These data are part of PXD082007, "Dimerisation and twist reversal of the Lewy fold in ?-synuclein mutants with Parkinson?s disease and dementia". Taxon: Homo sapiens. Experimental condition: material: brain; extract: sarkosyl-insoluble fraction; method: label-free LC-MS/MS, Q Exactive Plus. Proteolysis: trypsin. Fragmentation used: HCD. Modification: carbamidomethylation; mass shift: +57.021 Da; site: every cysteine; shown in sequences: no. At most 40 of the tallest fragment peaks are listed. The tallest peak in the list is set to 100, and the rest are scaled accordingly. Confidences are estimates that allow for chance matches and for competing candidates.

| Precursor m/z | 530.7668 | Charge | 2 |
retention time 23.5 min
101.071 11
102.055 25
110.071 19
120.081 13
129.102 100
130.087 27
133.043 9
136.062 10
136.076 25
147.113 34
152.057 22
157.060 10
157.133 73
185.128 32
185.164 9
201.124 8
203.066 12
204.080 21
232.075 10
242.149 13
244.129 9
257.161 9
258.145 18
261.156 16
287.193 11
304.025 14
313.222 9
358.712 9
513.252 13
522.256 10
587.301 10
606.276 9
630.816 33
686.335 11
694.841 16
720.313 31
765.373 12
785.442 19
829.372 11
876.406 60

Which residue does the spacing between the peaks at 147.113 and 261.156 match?
The gap is 114.043, which matches asparagine (N), residue mass 114.043.

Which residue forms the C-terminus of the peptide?
It is lysine (K).

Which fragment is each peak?
129.102,y1-H2O
157.133,a2
876.406,y8
147.113,y1
185.128,b2
720.313,y6
130.087,y1-NH3
102.055,immonium E
261.156,y2
242.149,b3
522.256,p-NH3^2+
244.129,y2-NH3
606.276,y5

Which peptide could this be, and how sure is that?
1. ALGVNTEDNK (confidence 99%)

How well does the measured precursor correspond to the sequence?
The calculated m/z equals 530.7671; accordingly, the error equals -0.6 ppm.